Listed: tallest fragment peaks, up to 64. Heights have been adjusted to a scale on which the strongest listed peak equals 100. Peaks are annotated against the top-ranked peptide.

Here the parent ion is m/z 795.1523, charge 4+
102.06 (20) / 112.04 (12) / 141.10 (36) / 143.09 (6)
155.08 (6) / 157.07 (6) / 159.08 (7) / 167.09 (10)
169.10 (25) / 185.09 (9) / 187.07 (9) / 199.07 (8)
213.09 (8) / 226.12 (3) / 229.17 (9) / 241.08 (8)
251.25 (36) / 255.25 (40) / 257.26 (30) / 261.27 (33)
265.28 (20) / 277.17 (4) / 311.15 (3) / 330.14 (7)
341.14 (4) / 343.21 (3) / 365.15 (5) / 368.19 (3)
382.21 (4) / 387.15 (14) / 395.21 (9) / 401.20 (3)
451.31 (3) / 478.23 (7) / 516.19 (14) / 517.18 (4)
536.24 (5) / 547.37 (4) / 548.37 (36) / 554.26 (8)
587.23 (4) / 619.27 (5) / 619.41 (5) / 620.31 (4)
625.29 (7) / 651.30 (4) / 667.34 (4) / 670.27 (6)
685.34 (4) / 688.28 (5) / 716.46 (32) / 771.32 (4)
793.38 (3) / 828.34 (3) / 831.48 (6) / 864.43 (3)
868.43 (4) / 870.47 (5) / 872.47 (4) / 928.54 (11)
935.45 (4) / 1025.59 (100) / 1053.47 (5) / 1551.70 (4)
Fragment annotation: 451.31 (y1 +K[TMTpro]), 548.37 (y2 +P), 619.41 (y3 +A), 716.46 (y4 +P), 831.48 (y5 +D), 928.54 (y6 +P), 1025.59 (y7 +P), 387.15 (b4), 516.19 (b5 +E), 587.23 (b6 +A), 688.28 (b7 +T), 241.08 (b2-H2O), 670.27 (b7-H2O), 771.32 (b8-H2O), 828.34 (b9-H2O), 102.06 (a1), 554.26 (int. PQAAAD)
Likeliest peptide: [Acetyl]-SEAGEATTGGTTLPQAAADAPAAAPPDPAPK[TMTpro], 90%
Mods: acetylation on the N-terminus and a TMTpro tag on K31 | Precursor mass error: +0.1 ppm | Intensity explained: 39% | Measured neutral mass: 3176.580 Da | Stretches of unproven order: S1-G4, T8-A24

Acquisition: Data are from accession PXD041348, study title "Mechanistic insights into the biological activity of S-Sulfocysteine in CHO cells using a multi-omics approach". Taxon: Cricetulus griseus. Sample conditions: run type: fraction series; strain: CHO-K1 GS; material: cells; extract: tryptic peptides, high pH reversed-phase fraction; fraction: fraction 1. The proteins had been digested by trypsin. MS instrument: timsTOF Pro.